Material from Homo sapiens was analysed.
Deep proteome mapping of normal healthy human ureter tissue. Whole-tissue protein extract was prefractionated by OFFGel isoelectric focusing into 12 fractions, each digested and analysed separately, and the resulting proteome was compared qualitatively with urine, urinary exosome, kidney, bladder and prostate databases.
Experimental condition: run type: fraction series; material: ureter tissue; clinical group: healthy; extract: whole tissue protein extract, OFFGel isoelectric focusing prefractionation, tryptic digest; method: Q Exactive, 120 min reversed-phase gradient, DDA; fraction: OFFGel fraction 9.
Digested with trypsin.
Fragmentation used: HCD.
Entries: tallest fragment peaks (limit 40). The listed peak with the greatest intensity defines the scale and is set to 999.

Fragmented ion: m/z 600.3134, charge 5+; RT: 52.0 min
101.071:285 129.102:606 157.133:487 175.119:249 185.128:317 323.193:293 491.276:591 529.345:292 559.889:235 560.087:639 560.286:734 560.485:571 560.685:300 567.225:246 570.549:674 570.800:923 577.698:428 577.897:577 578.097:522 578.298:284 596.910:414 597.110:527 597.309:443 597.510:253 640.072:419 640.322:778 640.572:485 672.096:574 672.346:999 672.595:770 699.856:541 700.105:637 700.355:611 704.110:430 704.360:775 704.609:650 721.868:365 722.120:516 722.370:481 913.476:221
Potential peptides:
1) LAQKYDHQREQELREWIEGVTGRR (highly likely)
Formula: C129H205N43O40
Error: -0.8 ppm
Explained intensity: 37%
From protein: Calponin-1 (CNN1, P51911)
Protein positions: 22-45
Order taken from the database: Q3-R9, E10-E12, L13-W16, I17-E18, G19-R23
Matched peaks: imm. Q 101.071 | a2 157.133 | y1 175.119 | b2 185.128 | y6^2 323.193 | y12^3 491.276 | b9^2 570.800 | y23^5 577.698 | y23^5 13C 577.897 | y23^5 13C2 578.097 | y23^5 13C3 578.298 | parent-NH3^5 596.910 | parent-NH3^5 13C 597.110 | parent-NH3^5 13C2 597.309 | parent-NH3^5 13C3 597.510 | b16^3 704.360